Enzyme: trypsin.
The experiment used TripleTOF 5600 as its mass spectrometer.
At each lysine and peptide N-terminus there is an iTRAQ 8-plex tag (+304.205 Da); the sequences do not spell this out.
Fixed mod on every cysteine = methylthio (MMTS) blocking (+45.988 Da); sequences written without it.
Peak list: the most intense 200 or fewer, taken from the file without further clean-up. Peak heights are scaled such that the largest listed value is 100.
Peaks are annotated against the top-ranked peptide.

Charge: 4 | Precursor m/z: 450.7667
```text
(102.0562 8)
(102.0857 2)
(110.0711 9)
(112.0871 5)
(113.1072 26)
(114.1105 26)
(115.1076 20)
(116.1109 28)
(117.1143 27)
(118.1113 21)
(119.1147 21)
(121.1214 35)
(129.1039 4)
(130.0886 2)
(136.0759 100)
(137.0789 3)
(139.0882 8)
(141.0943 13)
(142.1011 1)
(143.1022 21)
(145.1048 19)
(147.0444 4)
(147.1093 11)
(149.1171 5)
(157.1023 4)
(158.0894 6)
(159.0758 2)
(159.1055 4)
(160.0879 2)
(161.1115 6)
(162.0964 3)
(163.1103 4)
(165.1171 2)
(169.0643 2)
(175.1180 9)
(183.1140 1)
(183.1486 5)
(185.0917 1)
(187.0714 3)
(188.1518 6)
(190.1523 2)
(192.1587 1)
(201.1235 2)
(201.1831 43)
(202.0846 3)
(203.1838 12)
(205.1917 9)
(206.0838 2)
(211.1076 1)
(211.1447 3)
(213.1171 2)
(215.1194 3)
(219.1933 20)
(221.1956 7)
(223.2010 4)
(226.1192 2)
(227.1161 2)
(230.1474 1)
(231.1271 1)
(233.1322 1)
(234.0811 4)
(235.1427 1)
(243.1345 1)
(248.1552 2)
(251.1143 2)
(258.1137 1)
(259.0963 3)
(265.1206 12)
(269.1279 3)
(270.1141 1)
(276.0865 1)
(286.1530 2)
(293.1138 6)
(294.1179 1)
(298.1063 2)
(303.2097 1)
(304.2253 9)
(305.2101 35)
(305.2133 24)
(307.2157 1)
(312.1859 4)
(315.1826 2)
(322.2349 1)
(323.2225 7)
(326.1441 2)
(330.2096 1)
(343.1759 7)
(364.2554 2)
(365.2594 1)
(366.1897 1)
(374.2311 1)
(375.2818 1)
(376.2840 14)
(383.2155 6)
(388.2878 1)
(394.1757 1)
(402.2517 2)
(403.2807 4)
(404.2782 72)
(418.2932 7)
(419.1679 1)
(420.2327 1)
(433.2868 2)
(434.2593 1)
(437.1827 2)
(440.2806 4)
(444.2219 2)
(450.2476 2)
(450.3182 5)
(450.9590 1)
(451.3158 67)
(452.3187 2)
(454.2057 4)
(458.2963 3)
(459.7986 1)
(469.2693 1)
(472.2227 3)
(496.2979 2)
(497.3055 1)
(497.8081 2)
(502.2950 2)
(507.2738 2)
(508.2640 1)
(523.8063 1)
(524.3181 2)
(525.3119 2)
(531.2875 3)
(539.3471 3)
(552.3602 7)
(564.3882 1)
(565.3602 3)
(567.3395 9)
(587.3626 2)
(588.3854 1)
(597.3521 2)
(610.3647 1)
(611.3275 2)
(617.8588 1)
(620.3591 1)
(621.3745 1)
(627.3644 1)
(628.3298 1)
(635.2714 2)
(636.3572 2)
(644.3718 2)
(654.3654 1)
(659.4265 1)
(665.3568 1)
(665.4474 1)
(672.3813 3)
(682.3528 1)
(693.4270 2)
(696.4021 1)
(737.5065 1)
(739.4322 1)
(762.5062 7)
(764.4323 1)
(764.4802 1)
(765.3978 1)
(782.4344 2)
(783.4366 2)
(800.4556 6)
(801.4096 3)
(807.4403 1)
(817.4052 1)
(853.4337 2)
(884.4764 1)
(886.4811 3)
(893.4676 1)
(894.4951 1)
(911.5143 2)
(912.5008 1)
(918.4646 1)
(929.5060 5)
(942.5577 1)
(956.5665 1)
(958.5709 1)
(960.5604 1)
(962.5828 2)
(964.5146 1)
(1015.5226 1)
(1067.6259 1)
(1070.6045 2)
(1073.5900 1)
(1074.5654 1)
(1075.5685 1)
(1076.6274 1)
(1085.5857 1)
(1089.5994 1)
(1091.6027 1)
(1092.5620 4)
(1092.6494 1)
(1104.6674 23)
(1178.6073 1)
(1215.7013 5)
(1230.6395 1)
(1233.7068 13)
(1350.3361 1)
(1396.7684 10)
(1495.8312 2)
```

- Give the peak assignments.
  552.3602 is y_2, 665.4474 is y_3, 762.5062 is y_4, 459.7986 is y_5^2, 524.3181 is y_6^2, 1104.6674 is y_7, 1233.7068 is y_8, 1396.7684 is y_9, 404.2782 is b_1, 567.3395 is b_2, 1215.7013 is y_8-H2O, 376.2840 is a_1, 539.3471 is a_2, 102.0562 is immonium E, 112.0871 is immonium R-NH3, 136.0759 is immonium Y, 305.2101 is whole tag, 113.1072 is reporter ion, 114.1105 is reporter ion, 115.1076 is reporter ion, 116.1109 is reporter ion, 117.1143 is reporter ion, 118.1113 is reporter ion, 119.1147 is reporter ion, 121.1214 is reporter ion, 137.0789 is immonium Y M+1

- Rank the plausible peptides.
  VYEGERPLTK
Match probability: 98%

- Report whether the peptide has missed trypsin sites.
  Count: 0.

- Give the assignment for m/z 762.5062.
  The ion at m/z 762.5062 is y_4, corresponding to the last 4 residues (PLTK), charge 1+.

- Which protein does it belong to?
  Endoplasmic reticulum chaperone BiP (HSPA5, P11021), residues 465 to 474.

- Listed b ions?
  b1 and b2.